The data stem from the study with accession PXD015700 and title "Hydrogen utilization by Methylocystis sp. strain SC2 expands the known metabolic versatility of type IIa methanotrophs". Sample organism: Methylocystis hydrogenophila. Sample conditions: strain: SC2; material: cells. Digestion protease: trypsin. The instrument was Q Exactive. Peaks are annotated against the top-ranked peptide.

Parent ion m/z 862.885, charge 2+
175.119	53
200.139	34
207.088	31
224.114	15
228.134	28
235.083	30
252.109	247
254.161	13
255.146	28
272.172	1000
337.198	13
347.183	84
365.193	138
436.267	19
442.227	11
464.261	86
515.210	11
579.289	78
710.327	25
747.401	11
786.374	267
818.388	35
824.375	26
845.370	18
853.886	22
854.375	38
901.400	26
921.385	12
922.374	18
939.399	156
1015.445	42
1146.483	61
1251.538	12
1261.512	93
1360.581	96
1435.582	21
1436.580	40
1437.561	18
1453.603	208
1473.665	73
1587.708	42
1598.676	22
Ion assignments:
ion	m/z
y1	175.119
y2	272.172
y7	786.374
y8	901.400
y9	1015.445
y10	1146.483
y11	1261.512
y12	1360.581
y13	1473.665
y14	1587.708
b2	252.109
b3	365.193
b4	464.261
b5	579.289
b6	710.327
b7	824.375
b8	939.399
b11	1251.538
b13	1453.603
y2-H2O	254.161
y2-NH3	255.146
b2-NH3	235.083
b3-H2O	347.183
b8-H2O	921.385
b8-NH3	922.374
b13-H2O	1435.582
b13-NH3	1436.580
a2	224.114
a3	337.198
a4	436.267
prec-H2O++	853.886
prec-NH3++	854.375
internal-NI-CO	200.139
internal-NI	228.134
internal-NIVD	442.227
internal-PSQSD	515.210
Suggested sequence: HNIVDMNDPSQSDPR, 0.99
Mods: none
Monoisotopic mass: 1723.7584 Da
Source protein: Succinate--CoA ligase [ADP-forming] subunit beta (sucC, A0ABX6EIR5)
Protein positions: 227-241
Precursor neutral mass: 1723.755 Da
Order taken from the database: P9-Q11, S12-D13